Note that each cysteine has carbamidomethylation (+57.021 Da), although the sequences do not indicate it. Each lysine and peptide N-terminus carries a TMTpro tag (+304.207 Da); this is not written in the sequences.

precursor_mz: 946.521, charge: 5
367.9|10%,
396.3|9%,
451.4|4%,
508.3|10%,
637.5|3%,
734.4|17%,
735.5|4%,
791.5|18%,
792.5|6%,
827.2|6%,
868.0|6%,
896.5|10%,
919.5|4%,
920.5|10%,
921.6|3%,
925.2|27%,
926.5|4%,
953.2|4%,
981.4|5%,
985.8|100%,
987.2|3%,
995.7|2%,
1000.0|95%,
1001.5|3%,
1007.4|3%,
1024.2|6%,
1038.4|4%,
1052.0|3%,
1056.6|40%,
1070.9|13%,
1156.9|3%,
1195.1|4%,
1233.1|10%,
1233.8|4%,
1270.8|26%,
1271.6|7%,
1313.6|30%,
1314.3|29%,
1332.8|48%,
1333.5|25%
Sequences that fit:
- GEVDVDVPKLEGDLKGPHVDVSGPDIDIEGPEGK (good)
Explained intensity: 34%; Backbone bonds with an ion: 8 of 33; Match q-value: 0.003; Source protein: Neuroblast differentiation-associated protein AHNAK (AHNAK, Q09666); Taxon: Homo sapiens; Precursor neutral mass: 4727.569 Da
Peak labels:
| m/z | ion |
|---|---|
| 367.9 | y4^2 |
| 396.3 | y5^2 |
| 451.4 | y1 |
| 508.3 | y2 |
| 637.5 | y3 |
| 734.4 | y4 |
| 735.5 | y4 13C |
| 791.5 | y5 |
| 792.5 | y5 13C |
| 919.5 | b6 |
| 920.5 | y6 |
| 921.6 | y6 13C |
| 1233.1 | b27^3 |
| 1270.8 | y28^3 or b28^3 |
| 1313.6 | b29^3 |
| 1332.8 | b30^3 |

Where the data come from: The sample was prepared from Homo sapiens. Biotin labeling (500 µM, 1 h), streptavidin pulldown, on-bead trypsin digestion, TMT10plex labeling, high-pH reversed-phase fractionation into 8 fractions; nano-LC C18 on Orbitrap Fusion with multinotch SPS-MS3; Proteome Discoverer 2.4. Digested with trypsin. Instrument: Orbitrap Fusion; fragmentation: CID. The fragment scans are low resolution (about ±0.5 m/z).